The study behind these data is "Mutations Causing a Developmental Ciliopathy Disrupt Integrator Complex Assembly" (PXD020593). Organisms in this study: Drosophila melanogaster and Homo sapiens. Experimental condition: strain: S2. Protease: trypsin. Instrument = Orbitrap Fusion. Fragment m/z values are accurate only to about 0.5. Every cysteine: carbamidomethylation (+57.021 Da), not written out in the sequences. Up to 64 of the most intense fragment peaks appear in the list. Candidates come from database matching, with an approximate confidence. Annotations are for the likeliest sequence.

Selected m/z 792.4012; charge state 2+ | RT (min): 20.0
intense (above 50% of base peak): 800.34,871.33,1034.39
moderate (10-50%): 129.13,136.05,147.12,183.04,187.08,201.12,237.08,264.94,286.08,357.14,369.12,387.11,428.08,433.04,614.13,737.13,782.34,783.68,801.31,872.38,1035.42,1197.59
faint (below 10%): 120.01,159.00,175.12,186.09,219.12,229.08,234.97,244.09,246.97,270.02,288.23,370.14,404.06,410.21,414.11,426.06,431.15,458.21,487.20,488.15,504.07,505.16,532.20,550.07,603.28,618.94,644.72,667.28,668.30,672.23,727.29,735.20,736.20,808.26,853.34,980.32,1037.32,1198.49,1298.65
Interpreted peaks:
ion	m/z
y1	147.12
y3	357.14
y4	458.21
y8	800.34
y9	871.33
y10	1034.39
y11	1197.59
y12	1298.65
b2	187.08
b3	286.08
b4	387.11
b5	550.07
y1-H2O	129.13
y8-H2O	782.34
b4-H2O	369.12
b5-H2O	532.20
a2	159.00
Y immonium	136.05
y8 13C	801.31
y9 13C	872.38
y10 13C	1035.42
y11 13C	1198.49
Match: GEVTYYAPGSTTPLK
Assignment confidence: 99%
Molecular formula: C72H110N16O24
Calculated monoisotopic mass: 1582.7879 Da
Mass error: -0.0 ppm
Matched intensity: 61%
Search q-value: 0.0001
Source protein: Toutatis, isoform E (tou, A8DYA3)
Protein positions: 979-993
Order not fixed by the main ion series: G1-E2, P8-T11, P13-L14